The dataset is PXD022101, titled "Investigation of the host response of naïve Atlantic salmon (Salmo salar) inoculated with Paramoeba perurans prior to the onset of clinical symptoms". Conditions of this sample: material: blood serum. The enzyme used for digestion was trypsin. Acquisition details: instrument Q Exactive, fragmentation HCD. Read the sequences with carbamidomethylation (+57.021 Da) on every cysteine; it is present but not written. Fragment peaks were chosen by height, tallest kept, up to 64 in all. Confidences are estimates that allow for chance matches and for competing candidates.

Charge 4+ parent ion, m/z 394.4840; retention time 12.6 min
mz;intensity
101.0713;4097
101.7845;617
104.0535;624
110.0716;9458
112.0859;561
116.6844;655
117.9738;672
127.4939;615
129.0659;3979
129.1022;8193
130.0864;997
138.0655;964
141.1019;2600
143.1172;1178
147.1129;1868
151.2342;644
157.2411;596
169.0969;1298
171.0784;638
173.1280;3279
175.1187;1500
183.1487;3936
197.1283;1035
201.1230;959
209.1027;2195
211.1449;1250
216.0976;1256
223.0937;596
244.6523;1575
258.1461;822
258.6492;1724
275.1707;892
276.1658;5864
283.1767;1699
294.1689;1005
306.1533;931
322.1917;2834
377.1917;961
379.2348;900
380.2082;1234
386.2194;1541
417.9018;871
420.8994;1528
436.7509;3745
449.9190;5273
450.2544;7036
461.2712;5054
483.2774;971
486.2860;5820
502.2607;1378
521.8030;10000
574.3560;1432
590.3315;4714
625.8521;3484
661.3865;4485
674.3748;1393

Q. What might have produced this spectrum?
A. KVPAHAVITRPETR
Probability: 99%

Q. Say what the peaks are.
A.
- 110.0716: immonium H
- 112.0859: immonium R-17
- 141.1019: internal-PA-28
- 169.0969: internal-PA
- 175.1187: y1
- 197.1283: internal-VP
- 209.1027: internal-AH
- 211.1449: b2-17
- 258.6492: b5-17^2
- 276.1658: y2
- 294.1689: b6-17^2
- 306.1533: internal-PAH
- 377.1917: internal-PAHA
- 379.2348: b4-17
- 380.2082: y6^2
- 436.7509: y7^2
- 449.9190: y12^3
- 450.2544: y12^3 13C
- 486.2860: y8^2
- 502.2607: y4
- 521.8030: y9^2
- 590.3315: y10^2
- 625.8521: y11^2
- 674.3748: y12^2

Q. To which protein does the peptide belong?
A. Serotransferrin-1 (tf1, P80426), residues 587 to 600 (other genes whose proteins hold it: 3).